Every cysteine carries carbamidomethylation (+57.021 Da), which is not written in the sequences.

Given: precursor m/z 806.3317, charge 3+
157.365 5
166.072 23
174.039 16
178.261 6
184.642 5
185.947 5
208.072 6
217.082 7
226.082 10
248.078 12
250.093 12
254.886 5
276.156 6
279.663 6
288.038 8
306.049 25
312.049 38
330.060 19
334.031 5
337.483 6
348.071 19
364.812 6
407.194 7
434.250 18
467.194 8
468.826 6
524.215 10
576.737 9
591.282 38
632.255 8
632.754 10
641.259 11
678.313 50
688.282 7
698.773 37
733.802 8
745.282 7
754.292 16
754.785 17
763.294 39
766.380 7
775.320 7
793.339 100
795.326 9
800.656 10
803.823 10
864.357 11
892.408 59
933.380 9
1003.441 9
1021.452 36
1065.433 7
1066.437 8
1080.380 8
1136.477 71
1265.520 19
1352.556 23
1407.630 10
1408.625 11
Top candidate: KHS(+79.97)VSSGTSNSEDEVDSPSMEK (0.35) / KHSVS(+79.97)SGTSNSEDEVDSPSMEK (0.15) / KHSVSSGTS(+79.97)NSEDEVDSPSMEK (0.15) / KHSVSSGT(+79.97)SNSEDEVDSPSMEK (0.15)
Neutral mass: 2415.973 Da
Identified fragments (best match):
* 276.156 = y2
* 407.194 = y3
* 591.282 = y5
* 678.313 = y6
* 793.339 = y7
* 892.408 = y8
* 1021.452 = y9
* 1136.477 = y10
* 1265.520 = y11
* 1352.556 = y12
* 733.802 = y13(2+)
* 217.082 = b3(2+)
* 864.357 = b8
* 1065.433 = b10
* 576.737 = b11(2+)
* 641.259 = b12(2+)
* 698.773 = b13(2+)
* 775.320 = y7-H2O
* 1003.441 = y9-H2O
* 434.250 = b4-H3PO4
* 688.282 = b6-H2O
* 766.380 = b8-H3PO4
* 933.380 = b9-H2O
* 467.194 = b9-H2O(2+)
* 524.215 = b10-H2O(2+)
* 632.255 = b12-H2O(2+)
* 632.754 = b12-NH3(2+)
* 754.292 = b14-H2O(2+)
* 754.785 = b14-NH3(2+)
* 803.823 = b15-H2O(2+)
* 800.656 = parent-NH3(3+)
* 1066.437 = b10 iso1

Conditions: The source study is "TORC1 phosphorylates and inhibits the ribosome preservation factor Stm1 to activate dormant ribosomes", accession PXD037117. The study's record names Saccharomyces cerevisiae and Homo sapiens. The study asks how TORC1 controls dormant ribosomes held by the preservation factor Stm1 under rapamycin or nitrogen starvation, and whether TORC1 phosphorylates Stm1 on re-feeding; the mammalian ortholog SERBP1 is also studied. Sample conditions: extract: phosphopeptides (Fe(III)-IMAC enrichment). Instrument: Orbitrap Fusion Lumos.